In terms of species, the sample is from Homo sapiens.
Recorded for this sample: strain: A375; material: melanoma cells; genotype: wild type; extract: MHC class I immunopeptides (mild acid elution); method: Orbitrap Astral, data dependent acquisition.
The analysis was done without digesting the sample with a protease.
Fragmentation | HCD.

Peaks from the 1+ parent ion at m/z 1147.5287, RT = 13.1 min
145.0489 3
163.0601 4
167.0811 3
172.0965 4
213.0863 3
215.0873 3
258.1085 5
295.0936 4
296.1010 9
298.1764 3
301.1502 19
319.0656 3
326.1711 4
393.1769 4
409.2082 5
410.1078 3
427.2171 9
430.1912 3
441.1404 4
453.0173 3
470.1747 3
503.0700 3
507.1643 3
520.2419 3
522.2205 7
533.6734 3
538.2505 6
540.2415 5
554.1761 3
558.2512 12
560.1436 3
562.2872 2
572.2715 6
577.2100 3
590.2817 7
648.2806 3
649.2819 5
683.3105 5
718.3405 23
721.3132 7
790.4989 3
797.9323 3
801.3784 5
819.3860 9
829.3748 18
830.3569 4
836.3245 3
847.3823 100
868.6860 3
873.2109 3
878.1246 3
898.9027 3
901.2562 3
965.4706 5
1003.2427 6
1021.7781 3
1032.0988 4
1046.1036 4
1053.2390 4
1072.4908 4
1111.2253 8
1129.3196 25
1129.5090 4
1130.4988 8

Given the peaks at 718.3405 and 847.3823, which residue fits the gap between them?
The gap amounts to 129.0418; the matching residue is glutamate (E) at residue mass 129.0426.

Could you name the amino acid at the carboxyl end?
It is glycine (G).

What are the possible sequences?
PDITYQEPQG (firm, 99%)

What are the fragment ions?
mz,ion
213.09,b2
258.11,internal QE
298.18,a3
301.15,y3
326.17,b3
393.18,internal TYQ
427.22,b4
430.19,y4
522.22,internal TYQE
540.24,y5-H2O
558.25,y5
562.29,a5
572.27,b5-H2O
590.28,b5
718.34,b6
721.31,y6
819.39,a7
829.37,b7-H2O
830.36,b7-NH3
847.38,b7
1072.49,b9
1129.51,p-H2O
1130.50,p-NH3